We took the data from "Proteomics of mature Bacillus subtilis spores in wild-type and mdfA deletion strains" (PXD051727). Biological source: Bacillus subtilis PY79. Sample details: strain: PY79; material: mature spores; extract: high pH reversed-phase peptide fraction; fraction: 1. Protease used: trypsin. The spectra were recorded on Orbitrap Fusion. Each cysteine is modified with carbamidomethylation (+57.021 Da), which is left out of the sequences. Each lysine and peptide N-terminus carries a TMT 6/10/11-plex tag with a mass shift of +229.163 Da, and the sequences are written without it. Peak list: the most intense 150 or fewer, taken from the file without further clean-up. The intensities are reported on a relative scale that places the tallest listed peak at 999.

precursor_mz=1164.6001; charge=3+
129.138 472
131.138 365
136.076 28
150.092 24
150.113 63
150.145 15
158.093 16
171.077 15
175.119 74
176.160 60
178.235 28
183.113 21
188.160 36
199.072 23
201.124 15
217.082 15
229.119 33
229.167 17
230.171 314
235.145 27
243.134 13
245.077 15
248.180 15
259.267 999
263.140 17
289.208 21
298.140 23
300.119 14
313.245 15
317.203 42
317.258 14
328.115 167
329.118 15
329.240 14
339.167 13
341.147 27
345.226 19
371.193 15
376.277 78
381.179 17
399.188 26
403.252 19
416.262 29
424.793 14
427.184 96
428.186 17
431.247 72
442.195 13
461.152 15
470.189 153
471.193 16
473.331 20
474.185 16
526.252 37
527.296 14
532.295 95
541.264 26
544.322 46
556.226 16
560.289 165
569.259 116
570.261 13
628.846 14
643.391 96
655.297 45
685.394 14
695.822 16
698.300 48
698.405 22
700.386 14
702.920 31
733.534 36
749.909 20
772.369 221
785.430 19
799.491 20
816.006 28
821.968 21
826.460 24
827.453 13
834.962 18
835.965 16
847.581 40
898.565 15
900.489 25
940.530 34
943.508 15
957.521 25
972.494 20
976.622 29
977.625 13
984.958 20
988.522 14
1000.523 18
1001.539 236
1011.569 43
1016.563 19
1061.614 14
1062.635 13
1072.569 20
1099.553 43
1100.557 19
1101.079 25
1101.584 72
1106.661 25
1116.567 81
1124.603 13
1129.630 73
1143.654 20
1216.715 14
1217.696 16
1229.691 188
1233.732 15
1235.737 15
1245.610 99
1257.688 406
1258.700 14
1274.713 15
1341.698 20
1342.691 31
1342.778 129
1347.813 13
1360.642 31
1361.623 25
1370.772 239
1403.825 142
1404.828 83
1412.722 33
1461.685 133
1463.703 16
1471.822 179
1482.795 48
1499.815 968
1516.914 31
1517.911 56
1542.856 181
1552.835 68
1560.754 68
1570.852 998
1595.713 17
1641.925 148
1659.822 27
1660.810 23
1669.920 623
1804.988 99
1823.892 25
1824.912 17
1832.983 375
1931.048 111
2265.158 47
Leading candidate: SNEPDKQIEAVYVVTDEDTQEVQAGLR
Estimated probability: 0.99
Explained intensity: 67% | Bonds covered: 23 of 26 | From protein: Probable cytosol aminopeptidase (pepA, O32106) | Location: 143-169 | Observed mass: 3490.778 Da | Order not shown by the fragments: P4-D5, Q20-E21, G25-L26
Ions assigned: 129.138 is reporter ion | 131.138 is reporter ion | 136.076 is Y immonium | 158.093 is y1-NH3 | 175.119 is y1 | 183.113 is int. VT-H2O | 199.072 is int. TD-H2O | 201.124 is int. VT | 217.082 is int. TD | 229.119 is int. EV | 230.171 is cleaved tag | 235.145 is int. VY-CO | 243.134 is int. IE | 245.077 is int. DE | 263.140 is int. VY | 289.208 is a1 | 317.203 is b1 | 341.147 is int. NEP | 345.226 is y3 | 371.193 is int. QIE | 403.252 is a2 | 416.262 is y4 | 431.247 is b2 | 461.152 is int. TDED | 474.185 is int. EDTQ | 527.296 is y5-NH3 | 532.295 is a3 | 544.322 is y5 | 560.289 is b3 | 643.391 is y6 | 698.405 is int. PDKQ | 772.369 is b5 | 826.460 is b11-H2O^2 | 900.489 is y8 | 940.530 is int. PDKQIE | 957.521 is b13-H2O^2 | 1001.539 is y9 | 1116.567 is y10 | 1129.630 is b6 | 1229.691 is a7 | 1245.610 is y11 | 1257.688 is b7 | 1258.700 is b7 M+1 | 1342.778 is a8 | 1360.642 is y12 | 1370.772 is b8 | 1461.685 is y13 | 1471.822 is a9 | 1482.795 is b9-NH3 | 1499.815 is b9 | 1542.856 is a10 | 1552.835 is b10-H2O | 1560.754 is y14 | 1570.852 is b10 | 1641.925 is a11 | 1659.822 is y15 | 1669.920 is b11 | 1804.988 is a12 | 1832.983 is b12